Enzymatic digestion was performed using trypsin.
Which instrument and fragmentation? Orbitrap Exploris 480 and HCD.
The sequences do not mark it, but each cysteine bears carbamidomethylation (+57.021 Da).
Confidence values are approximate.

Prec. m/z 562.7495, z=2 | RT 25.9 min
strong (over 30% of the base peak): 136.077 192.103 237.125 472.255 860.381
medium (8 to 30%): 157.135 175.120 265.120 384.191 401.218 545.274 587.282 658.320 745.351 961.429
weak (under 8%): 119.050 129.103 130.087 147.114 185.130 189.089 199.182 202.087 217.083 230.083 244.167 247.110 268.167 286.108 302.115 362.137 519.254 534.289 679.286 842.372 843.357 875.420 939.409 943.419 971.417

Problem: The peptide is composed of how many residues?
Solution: Number of residues: 10.

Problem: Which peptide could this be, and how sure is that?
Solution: YTDSADAPER
Chance of being right: 99%

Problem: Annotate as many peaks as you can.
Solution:
136.077,Imm-Y
175.120,y1+
189.089,int. TD-CO
217.083,int. TD
237.125,a2+
247.110,b2-H2O+
265.120,b2+
362.137,b3-H2O+
384.191,y3-NH3+
401.218,y3+
472.255,y4+
587.282,y5+
658.320,y6+
745.351,y7+
842.372,y8-H2O+
843.357,y8-NH3+
860.381,y8+
943.419,y9-H2O+
961.429,y9+